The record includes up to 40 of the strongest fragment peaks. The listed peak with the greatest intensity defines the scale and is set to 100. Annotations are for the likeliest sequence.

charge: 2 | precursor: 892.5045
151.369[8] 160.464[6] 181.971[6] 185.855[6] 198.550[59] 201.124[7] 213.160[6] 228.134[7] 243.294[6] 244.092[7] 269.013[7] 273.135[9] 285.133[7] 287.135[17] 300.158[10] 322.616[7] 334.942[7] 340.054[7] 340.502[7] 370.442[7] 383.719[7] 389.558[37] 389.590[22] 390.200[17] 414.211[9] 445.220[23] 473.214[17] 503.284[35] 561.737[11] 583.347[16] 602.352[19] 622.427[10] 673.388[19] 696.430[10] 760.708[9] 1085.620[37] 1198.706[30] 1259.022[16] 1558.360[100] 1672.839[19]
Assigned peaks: 287.135 is b3 | 300.158 is int(AEV) | 390.200 is y3 | 414.211 is int(NWI) | 445.220 is a4 | 473.214 is b4 | 503.284 is y4 | 602.352 is y5 | 673.388 is y6 | 1085.620 is y10 | 1198.706 is y11
Best hit: TANWILAEVLAVLNEK
Est. probability: 99%
Chemical formula: C82H134N20O24
Monoisotopic mass: 1782.9880 Da
Source protein: Aspartyl/glutamyl-tRNA(Asn/Gln) amidotransferase subunit B (gatB, A0A0B7GYJ2)
Location: 359-374
Observed mass: 1782.994 Da
Stretches of unproven order: T1-N3, A7-L10, N14-K16

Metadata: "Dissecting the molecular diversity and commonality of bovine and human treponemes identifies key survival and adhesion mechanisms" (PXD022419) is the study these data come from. Recorded for this sample: organism: Treponema phagedenis; material: cell pellet. Proteins were subjected to digestion with trypsin. The mass spectrometer used for acquisition was Q Exactive.